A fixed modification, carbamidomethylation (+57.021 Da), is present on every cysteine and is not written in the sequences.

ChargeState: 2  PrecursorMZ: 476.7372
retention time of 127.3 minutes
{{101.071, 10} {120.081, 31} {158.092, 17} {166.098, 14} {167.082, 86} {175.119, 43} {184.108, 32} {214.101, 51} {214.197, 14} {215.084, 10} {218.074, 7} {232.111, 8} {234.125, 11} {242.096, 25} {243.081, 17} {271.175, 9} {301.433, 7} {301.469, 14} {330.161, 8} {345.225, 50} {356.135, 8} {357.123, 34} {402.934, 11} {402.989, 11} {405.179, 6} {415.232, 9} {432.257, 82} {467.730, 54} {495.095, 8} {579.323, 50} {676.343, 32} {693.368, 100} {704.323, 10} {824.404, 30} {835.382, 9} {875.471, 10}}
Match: QMNFSGLR (0.99)
Theoretical neutral mass: 951.4596 Da | Neutral mass: 951.460 Da
Peak assignments: 693.368 [y6] | 432.257 [y4] | 467.730 [precursor-H2O++] | 345.225 [y3] | 579.323 [y5] | 175.119 [y1] | 357.123 [b3-NH3] | 676.343 [y6-NH3] | 120.081 [immonium F] | 824.404 [y7] | 242.096 [b2-H2O] | 243.081 [b2-NH3] | 158.092 [y1-NH3] | 101.071 [a1] | 271.175 [y2-NH3] | 415.232 [y4-NH3] | 356.135 [b3-H2O] | 232.111 [a2]

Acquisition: Species sampled: Sus scrofa domesticus. Proteolytic enzyme: trypsin. MS/MS on Q Exactive HF, fragmentation by HCD.